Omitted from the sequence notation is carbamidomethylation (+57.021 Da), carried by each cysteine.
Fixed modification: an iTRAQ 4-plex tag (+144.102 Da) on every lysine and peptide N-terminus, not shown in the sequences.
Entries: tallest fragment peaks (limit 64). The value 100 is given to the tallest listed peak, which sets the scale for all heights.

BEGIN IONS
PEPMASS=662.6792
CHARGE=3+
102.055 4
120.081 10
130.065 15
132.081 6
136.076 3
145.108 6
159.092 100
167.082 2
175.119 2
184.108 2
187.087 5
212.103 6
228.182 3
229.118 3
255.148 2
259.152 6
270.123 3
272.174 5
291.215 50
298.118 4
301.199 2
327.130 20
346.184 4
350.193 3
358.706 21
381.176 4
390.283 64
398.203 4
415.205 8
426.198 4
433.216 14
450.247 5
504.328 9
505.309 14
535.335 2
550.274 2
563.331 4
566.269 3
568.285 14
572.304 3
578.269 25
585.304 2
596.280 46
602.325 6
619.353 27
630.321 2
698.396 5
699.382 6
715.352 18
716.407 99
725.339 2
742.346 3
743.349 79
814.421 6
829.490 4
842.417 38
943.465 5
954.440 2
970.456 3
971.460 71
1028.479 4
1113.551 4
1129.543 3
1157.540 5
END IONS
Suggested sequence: NSSYFVEWIPNN[Deamidated]VK (confidence 95%)
Chemical formula: C87[13C]6H136N20[15N]2O26
Monoisotopic mass: 1985.0138 Da
Error: +1.0 ppm
Bonds covered: 13 of 13
Measured neutral mass: 1985.016 Da
Fragment ions:
- 291.22: y1+
- 390.28: y2+
- 505.31: y3+
- 619.35: y4+
- 716.41: y5+
- 358.71: y5++
- 829.49: y6+
- 259.15: b1+
- 346.18: b2+
- 433.22: b3+
- 596.28: b4+
- 743.35: b5+
- 842.42: b6+
- 971.46: b7+
- 1157.54: b8+
- 602.33: y4-NH3+
- 699.38: y5-NH3+
- 350.19: y5-NH3++
- 415.21: b3-H2O+
- 578.27: b4-H2O+
- 725.34: b5-H2O+
- 954.44: b7-NH3+
- 568.29: a4+
- 715.35: a5+
- 814.42: a6+
- 943.47: a7+
- 1129.54: a8+
- 184.11: int PN-CO
- 212.10: int PN
- 229.12: int VE
- 327.13: int PNN[Deamidated]
- 426.20: int PNN[Deamidated]V
- 102.06: immonium E
- 120.08: immonium F
- 136.08: immonium Y
- 159.09: immonium W
- 145.11: intact tag

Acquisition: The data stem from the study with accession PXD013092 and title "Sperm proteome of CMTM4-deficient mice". Source organism: Mus musculus. Pooled sperm proteins reduced with DTT, alkylated with iodoacetamide, trypsin digested overnight, iTRAQ labelled; analysed on a Q Exactive. The protein sample was treated with trypsin for digestion. Instrument of acquisition: Q Exactive.